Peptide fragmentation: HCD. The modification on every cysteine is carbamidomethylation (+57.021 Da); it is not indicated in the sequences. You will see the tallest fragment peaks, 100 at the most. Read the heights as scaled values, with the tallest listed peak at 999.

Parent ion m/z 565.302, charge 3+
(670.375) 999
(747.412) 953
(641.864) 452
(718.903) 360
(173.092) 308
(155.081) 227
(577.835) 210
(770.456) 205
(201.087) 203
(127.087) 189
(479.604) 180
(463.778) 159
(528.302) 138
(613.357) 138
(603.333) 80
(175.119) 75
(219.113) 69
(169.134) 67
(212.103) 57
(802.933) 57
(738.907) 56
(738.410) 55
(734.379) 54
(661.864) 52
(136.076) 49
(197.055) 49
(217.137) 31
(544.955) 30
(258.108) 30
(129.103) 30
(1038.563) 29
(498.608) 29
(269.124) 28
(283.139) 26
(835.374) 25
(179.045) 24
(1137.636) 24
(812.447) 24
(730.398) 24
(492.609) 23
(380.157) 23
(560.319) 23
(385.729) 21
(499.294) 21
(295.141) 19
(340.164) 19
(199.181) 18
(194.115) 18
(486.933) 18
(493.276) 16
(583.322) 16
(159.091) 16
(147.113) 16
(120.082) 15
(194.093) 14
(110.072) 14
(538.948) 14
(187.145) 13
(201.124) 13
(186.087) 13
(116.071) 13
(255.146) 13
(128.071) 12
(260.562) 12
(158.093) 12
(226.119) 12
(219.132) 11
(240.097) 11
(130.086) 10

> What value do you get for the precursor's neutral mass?
M = (m/z − 1.00728) × 3 = 1692.884 Da.

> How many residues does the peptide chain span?
The peptide is 17 residues long.

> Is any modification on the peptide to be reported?
None.

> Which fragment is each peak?
y(1) +R 175.119, y(5) 560.319, y(7) +PL 770.456, y(7)++ 385.729, y(8)++ +R 463.778, y(9)++ +E 528.302, y(10)++ +V 577.835, y(11)++ +A 613.357, y(12)++ +G 641.864, y(13)++ +G 670.375, y(14)++ +P 718.903, y(14)+++ 479.604, y(15)++ +G 747.412, y(15)+++ 498.608, b(2) +AE 201.087, b(3) +G 258.108, y(1)-NH3 158.093, y(9)-NH3 1038.563, y(10)-NH3 1137.636, y(13)-NH3++ 661.864, y(15)-H2O++ 738.410, y(16)-H2O++ 802.933, b(3)-H2O 240.097, a(2) 173.092, GP-CO internal 127.087, GP internal 155.081, NA internal 186.087, LS internal 201.124, GPG internal 212.103, GPGG internal 269.124, PGGA internal 283.139, y(15)-H2O++ iso1 738.907

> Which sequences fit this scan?
AEGPGGAVERPLSLNAR
Confidence in the match: high, 99%